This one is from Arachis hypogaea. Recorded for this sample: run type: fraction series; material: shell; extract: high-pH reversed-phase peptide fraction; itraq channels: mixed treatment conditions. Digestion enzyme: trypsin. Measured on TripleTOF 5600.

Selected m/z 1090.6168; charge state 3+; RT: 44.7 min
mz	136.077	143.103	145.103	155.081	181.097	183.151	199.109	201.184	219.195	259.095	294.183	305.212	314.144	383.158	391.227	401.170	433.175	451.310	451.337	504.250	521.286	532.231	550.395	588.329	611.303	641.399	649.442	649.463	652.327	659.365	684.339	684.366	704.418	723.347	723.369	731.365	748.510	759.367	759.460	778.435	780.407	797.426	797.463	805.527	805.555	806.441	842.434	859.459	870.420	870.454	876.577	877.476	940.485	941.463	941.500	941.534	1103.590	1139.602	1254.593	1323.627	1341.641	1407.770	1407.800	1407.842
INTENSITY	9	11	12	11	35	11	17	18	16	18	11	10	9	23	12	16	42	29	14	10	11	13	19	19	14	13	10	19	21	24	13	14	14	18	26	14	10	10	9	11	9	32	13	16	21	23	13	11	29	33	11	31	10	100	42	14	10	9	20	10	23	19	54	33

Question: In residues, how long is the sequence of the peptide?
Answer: Residues: 26.

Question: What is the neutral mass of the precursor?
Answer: 3268.829 Da, calculated as (m/z − 1.00728) × 3.

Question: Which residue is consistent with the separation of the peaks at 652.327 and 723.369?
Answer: The residue mass of alanine (A) is 71.037, which matches the gap of 71.042.

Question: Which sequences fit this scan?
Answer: [iTRAQ8plex]-M[Oxidation]EAAFAPTDSPLPTIPGYDVAGVVVK[iTRAQ8plex] (99%)

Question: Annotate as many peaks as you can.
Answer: imm Y 136.077 | whole tag 305.212 | y1 451.310 | y2 550.395 | b3-CH4SO 588.329 | internal-PTDSPL 611.303 | y3 649.463 | b3 652.327 | b4-CH4SO 659.365 | y11++ 704.418 | b4 723.369 | y4 748.510 | y5 805.555 | a5 842.434 | b5 870.420 | y6 876.577 | b6-CH4SO 877.476 | b6 941.463 | b9 1254.593 | b10-H2O 1323.627 | b10 1341.641 | y11 1407.800

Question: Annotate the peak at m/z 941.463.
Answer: At m/z 941.463 the ion is b6, which denotes the first 6 residues (MEAAFA), charge 1+.

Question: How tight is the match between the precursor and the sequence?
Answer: The calculated m/z comes out at 1090.5911, for an error of +23.6 ppm.

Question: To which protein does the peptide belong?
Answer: Enoyl reductase (ER) domain-containing protein (Ahy_A06g029967, A0A445CUR8), residues 57 to 82.

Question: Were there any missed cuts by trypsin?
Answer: No.